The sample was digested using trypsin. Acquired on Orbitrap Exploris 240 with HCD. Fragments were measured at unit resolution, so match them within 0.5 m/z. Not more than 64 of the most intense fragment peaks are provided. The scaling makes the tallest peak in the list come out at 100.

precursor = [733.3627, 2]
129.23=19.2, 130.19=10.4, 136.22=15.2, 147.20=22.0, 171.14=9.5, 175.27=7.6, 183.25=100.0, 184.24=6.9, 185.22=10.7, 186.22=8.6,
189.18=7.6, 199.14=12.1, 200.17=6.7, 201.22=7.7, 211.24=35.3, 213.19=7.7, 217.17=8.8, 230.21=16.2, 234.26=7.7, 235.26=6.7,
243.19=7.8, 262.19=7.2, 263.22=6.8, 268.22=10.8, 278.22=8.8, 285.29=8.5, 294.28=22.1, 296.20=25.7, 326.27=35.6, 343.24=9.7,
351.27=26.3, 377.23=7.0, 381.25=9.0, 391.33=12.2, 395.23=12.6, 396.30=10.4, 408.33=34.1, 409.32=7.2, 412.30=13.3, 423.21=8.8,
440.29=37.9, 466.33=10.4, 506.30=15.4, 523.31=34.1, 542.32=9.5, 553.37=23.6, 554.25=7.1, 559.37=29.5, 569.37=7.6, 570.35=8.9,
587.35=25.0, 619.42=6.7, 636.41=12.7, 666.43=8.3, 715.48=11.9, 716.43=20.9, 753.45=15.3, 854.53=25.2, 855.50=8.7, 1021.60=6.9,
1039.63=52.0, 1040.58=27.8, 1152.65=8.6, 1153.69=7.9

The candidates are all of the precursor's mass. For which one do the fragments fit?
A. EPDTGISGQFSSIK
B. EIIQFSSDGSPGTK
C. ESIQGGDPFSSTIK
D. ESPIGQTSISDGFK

The answer is D.

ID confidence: 0.99
Annotated peaks: 147.20: y1 | 294.28: y2 | 351.27: y3 | 553.37: y5 | 666.43: y6 | 753.45: y7 | 377.23: y7^2 | 854.53: y8 | 1039.63: y10 | 1152.65: y11 | 217.17: b2 | 129.23: y1-H2O | 1021.60: y10-H2O | 199.14: b2-H2O | 296.20: b3-H2O | 189.18: a2 | 466.33: y4 or b5-H2O | 554.25: y5 isotope | 855.50: y8 isotope | 1040.58: y10 isotope | 1153.69: y11 isotope